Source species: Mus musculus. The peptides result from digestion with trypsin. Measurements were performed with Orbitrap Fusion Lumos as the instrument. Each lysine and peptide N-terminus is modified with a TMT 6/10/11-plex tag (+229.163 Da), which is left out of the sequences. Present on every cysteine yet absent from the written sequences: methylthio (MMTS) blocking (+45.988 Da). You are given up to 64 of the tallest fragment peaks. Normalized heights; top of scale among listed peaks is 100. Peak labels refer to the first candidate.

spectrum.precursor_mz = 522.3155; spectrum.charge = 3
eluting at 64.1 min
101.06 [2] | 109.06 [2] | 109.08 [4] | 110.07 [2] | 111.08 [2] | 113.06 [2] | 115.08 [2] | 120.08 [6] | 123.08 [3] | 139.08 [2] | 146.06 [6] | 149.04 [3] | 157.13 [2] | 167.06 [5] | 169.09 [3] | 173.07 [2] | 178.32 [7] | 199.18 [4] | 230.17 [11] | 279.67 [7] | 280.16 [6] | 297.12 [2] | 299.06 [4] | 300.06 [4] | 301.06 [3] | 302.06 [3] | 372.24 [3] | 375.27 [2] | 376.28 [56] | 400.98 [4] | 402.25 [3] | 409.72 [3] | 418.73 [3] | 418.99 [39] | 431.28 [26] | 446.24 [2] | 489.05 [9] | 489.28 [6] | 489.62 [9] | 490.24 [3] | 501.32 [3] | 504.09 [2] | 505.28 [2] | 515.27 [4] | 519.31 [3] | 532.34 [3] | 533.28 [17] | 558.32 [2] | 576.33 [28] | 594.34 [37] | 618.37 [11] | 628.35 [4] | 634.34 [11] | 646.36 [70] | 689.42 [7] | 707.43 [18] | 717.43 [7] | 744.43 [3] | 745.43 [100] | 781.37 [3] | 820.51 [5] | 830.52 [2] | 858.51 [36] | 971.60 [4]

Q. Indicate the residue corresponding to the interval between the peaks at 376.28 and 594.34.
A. The interval measures 218.06 and matches tryptophan (W) with dioxidation, residue mass 218.07.

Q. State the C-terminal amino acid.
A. Lysine (K)

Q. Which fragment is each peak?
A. 376.28 (y1 +K) | 594.34 (y2 +W[Dioxidation]) | 707.43 (y3 +L) | 820.51 (y4 +I) | 446.24 (b2 +DT) | 533.28 (b3 +S) | 646.36 (b4 +L) | 745.43 (b5 +V) | 858.51 (b6 +I) | 971.60 (b7 +L) | 576.33 (y2-H2O) | 689.42 (y3-H2O) | 515.27 (b3-H2O) | 628.35 (b4-H2O) | 505.28 (a3) | 618.37 (a4) | 717.43 (a5) | 830.52 (a6) | 230.17 (whole tag)

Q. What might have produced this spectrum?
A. DTSLVILW[Dioxidation]K
Posterior probability: 0.90

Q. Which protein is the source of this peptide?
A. Myomesin 2 (Myom2, Q14BI5), residues 826 to 834.

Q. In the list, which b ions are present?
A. b2, b3, b4, b5, b6 and b7.